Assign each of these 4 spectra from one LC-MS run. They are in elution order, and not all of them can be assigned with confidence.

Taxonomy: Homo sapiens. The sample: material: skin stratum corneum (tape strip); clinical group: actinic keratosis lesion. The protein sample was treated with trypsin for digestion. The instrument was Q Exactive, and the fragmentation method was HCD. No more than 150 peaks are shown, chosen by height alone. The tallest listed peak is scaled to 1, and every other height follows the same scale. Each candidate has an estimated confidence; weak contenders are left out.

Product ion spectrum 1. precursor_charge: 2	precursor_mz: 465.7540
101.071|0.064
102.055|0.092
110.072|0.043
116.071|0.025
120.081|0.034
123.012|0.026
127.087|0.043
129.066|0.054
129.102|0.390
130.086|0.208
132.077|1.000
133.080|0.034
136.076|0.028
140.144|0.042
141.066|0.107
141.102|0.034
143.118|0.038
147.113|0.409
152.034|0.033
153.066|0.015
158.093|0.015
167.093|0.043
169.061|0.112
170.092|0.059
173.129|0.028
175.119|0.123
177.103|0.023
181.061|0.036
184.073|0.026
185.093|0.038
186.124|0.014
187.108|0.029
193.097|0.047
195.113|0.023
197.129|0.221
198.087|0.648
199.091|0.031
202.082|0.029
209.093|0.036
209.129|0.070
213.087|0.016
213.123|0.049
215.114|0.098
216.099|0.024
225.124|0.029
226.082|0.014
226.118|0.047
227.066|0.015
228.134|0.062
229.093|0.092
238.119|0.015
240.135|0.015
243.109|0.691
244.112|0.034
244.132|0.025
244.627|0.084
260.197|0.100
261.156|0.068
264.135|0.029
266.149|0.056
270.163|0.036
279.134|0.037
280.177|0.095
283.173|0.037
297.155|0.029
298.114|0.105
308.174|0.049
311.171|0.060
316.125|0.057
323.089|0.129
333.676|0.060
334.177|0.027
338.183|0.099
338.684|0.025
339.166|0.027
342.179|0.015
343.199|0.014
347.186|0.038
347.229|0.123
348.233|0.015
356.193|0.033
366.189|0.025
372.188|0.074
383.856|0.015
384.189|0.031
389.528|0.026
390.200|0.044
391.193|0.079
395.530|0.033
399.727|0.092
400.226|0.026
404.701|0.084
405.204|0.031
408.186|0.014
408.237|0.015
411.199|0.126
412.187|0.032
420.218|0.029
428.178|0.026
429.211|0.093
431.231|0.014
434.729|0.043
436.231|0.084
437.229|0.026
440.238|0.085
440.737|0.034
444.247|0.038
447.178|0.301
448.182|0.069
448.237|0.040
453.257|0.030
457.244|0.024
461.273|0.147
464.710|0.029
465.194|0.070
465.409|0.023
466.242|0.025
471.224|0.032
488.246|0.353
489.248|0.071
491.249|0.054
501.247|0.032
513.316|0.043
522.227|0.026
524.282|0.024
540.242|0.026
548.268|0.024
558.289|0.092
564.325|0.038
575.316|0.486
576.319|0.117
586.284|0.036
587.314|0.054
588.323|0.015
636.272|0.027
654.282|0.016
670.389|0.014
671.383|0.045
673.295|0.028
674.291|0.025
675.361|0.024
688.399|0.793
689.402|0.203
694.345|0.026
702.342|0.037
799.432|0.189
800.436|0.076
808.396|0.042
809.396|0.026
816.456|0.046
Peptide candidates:
1) (cam)-GQINNSIK: 85%
Error: +0.4 ppm; Precursor neutral mass: 929.493 Da
Ion assignments: 147.113 y_1+, 260.197 y_2+, 347.229 y_3+, 461.273 y_4+, 575.316 y_5+, 688.399 y_6+, 816.456 y_7+, 243.109 b_2+, 356.193 b_3+, 129.102 y_1-H2O+, 130.086 y_1-NH3+, 444.247 y_4-NH3+, 558.289 y_5-NH3+, 670.389 y_6-H2O+, 799.432 y_7-NH3+, 399.727 y_7-H2O++, 226.082 b_2-NH3+, 338.183 b_3-H2O+, 339.166 b_3-NH3+, 654.282 b_6-NH3+, 215.114 a_2+, 457.244 precursor-NH3++, 298.114 internal-NNS-H2O, 316.125 internal-NNS, 342.179 internal-INN, 429.211 internal-INNS, 101.071 Imm-Q, 244.112 b_2+ 13C, 348.233 y_3+ 13C, 400.226 y_7-H2O++ 13C, 576.319 y_5+ 13C, 689.402 y_6+ 13C, 800.436 y_7-NH3+ 13C

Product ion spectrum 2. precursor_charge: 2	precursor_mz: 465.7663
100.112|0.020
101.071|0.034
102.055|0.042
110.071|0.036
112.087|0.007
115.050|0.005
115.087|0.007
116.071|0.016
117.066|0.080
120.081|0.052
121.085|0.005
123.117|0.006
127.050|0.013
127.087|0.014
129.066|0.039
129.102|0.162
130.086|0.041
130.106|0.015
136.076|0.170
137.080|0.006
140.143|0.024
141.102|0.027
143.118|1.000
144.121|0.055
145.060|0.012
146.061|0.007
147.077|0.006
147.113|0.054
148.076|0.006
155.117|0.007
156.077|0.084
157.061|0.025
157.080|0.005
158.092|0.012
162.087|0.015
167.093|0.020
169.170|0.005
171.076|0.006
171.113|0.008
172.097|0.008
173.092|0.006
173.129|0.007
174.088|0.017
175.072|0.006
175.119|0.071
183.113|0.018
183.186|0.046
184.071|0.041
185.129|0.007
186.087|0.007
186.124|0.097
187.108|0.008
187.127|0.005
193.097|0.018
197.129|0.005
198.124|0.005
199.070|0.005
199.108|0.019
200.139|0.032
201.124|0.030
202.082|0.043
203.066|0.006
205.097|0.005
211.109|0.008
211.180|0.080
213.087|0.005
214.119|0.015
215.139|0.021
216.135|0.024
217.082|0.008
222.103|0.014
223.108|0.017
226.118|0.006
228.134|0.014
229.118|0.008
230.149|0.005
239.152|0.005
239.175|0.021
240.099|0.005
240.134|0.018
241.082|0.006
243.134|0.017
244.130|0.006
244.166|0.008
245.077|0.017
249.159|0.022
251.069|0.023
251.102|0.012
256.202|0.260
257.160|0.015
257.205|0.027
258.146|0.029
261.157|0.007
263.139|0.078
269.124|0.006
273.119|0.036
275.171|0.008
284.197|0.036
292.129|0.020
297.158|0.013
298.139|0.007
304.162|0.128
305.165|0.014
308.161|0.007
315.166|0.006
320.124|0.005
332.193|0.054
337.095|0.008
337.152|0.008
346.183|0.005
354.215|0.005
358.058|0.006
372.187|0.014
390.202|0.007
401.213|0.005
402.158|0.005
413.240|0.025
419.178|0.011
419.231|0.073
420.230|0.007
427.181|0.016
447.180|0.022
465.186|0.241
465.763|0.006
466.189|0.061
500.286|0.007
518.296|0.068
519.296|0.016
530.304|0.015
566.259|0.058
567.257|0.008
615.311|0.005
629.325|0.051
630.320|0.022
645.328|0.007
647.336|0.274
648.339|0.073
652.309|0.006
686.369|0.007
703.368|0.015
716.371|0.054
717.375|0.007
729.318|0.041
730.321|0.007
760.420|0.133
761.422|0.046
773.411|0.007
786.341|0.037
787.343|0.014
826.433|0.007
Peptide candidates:
1) (cam)-IIEVSGQK: 85%
Error: -0.2 ppm; Precursor neutral mass: 929.518 Da
Ion assignments: 147.113 y_1+, 275.171 y_2+, 332.193 y_3+, 518.296 y_5+, 647.336 y_6+, 760.420 y_7+, 171.113 b_1+, 284.197 b_2+, 413.240 b_3+, 129.102 y_1-H2O+, 130.086 y_1-NH3+, 257.160 y_2-H2O+, 258.146 y_2-NH3+, 315.166 y_3-NH3+, 401.213 y_4-H2O+, 500.286 y_5-H2O+, 629.325 y_6-H2O+, 143.118 a_1+, 256.202 a_2+, 117.066 internal-SG-CO, 127.050 internal-SG-H2O, 145.060 internal-SG, 158.092 internal-GQ-CO, 186.087 internal-GQ, 187.108 internal-VS, 201.124 internal-EV-CO, 211.109 internal-EV-H2O, 215.139 internal-IE-CO, 226.118 internal-VSG-H2O, 229.118 internal-EV, 243.134 internal-IE, 244.130 internal-VSG, 273.119 internal-SGQ, 372.187 internal-VSGQ, 101.071 Imm-Q, 102.055 Imm-E, 130.106 y_1-H2O+ 13C, 144.121 a_1+ 13C, 257.205 a_2+ 13C, 519.296 y_5+ 13C, 648.339 y_6+ 13C, 761.422 y_7+ 13C

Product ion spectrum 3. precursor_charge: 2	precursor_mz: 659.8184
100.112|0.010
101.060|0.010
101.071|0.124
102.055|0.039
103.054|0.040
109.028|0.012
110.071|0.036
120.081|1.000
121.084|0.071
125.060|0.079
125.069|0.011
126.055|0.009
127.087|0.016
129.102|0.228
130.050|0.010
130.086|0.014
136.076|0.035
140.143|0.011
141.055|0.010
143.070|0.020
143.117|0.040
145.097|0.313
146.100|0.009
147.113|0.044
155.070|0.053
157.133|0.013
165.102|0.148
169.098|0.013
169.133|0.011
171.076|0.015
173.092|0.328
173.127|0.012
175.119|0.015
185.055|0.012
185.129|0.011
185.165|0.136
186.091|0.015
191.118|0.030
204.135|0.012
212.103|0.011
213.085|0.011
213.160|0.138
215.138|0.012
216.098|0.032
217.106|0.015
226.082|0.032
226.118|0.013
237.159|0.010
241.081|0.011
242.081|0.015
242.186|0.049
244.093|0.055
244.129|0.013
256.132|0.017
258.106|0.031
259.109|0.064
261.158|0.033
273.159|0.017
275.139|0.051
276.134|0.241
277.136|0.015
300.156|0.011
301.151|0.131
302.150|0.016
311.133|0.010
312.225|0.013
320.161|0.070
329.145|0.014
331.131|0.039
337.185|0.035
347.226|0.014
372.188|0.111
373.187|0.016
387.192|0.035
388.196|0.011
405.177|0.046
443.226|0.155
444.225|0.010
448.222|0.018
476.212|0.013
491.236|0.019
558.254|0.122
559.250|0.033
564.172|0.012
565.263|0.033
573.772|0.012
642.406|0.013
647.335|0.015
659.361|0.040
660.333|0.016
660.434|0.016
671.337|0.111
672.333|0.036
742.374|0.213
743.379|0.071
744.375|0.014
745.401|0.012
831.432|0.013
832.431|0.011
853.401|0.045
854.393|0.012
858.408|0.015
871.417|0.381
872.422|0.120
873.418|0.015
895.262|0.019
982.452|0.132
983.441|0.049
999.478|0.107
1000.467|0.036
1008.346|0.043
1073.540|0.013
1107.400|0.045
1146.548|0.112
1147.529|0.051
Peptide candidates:
1) TAFQEALDAAGD(-h2o)K: 90%
Error: +1.6 ppm; Precursor neutral mass: 1317.622 Da
Ion assignments: 147.113 y_1+, 244.129 y_2+, 301.151 y_3+, 372.188 y_4+, 443.226 y_5+, 558.254 y_6+, 671.337 y_7+, 742.374 y_8+, 871.417 y_9+, 999.478 y_10+, 1146.548 y_11+, 573.772 y_11++, 173.092 b_2+, 320.161 b_3+, 448.222 b_4+, 129.102 y_1-H2O+, 130.086 y_1-NH3+, 226.118 y_2-H2O+, 853.401 y_9-H2O+, 854.393 y_9-NH3+, 982.452 y_10-NH3+, 491.236 y_10-H2O++, 565.263 y_11-NH3++, 302.150 b_3-H2O+, 559.250 b_5-H2O+, 858.408 b_8-H2O+, 1000.467 b_10-H2O+, 145.097 a_2+, 157.133 internal-AL-CO, 185.129 internal-AL, 226.082 internal-AGD(-h2o), 276.134 internal-FQ, 300.156 internal-ALD, 311.133 internal-QEA-H2O, 329.145 internal-QEA, 405.177 internal-FQE, 476.212 internal-AFQE, 101.071 Imm-Q, 102.055 Imm-E, 120.081 Imm-F, 121.084 Imm-F 13C, 146.100 a_2+ 13C, 277.136 internal-FQ 13C, 444.225 y_5+ 13C, 743.379 y_8+ 13C, 872.422 y_9+ 13C, 873.418 y_9+ 13C2

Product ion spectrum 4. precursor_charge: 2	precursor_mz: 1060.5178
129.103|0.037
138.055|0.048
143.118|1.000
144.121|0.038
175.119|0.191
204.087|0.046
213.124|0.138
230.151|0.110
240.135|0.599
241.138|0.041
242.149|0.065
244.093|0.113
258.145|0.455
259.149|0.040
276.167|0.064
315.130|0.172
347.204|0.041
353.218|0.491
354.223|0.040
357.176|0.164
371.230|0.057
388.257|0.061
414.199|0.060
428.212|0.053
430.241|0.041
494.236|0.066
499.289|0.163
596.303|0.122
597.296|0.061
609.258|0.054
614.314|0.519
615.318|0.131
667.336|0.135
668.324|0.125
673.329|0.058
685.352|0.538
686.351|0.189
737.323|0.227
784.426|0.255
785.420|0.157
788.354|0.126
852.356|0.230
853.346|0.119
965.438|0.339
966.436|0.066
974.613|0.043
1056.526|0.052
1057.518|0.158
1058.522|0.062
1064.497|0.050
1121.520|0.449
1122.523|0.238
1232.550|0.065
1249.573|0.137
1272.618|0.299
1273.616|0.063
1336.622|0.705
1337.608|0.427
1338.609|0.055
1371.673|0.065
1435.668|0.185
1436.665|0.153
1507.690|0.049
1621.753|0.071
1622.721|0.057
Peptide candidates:
1) (cam)-LSLQDAVSQGVIDQDM(ox)ATR: 70%
Precursor neutral mass: 2119.021 Da
Ion assignments: 175.119 y_1+, 276.167 y_2+, 347.204 y_3+, 494.236 y_4+, 609.258 y_5+, 737.323 y_6+, 852.356 y_7+, 965.438 y_8+, 1064.497 y_9+, 1121.520 y_10+, 1249.573 y_11+, 1336.622 y_12+, 1435.668 y_13+, 1621.753 y_15+, 258.145 b_2+, 371.230 b_3+, 499.289 b_4+, 614.314 b_5+, 685.352 b_6+, 784.426 b_7+, 1056.526 b_10+, 430.241 y_4-CH4SO+, 673.329 y_6-CH4SO+, 788.354 y_7-CH4SO+, 1232.550 y_11-NH3+, 1272.618 y_12-CH4SO+, 240.135 b_2-H2O+, 353.218 b_3-H2O+, 596.303 b_5-H2O+, 597.296 b_5-NH3+, 667.336 b_6-H2O+, 668.324 b_6-NH3+, 143.118 a_1+, 230.151 a_2+, 242.149 internal-LQ, 244.093 internal-QD, 315.130 internal-QDA, 357.176 internal-LQD, 414.199 internal-QDAV, 428.212 internal-LQDA, 144.121 a_1+ 13C, 241.138 b_2-H2O+ 13C, 259.149 b_2+ 13C, 354.223 b_3-H2O+ 13C, 615.318 b_5+ 13C, 686.351 b_6+ 13C, 966.436 y_8+ 13C, 1122.523 y_10+ 13C, 1273.616 y_12-CH4SO+ 13C, 1436.665 y_13+ 13C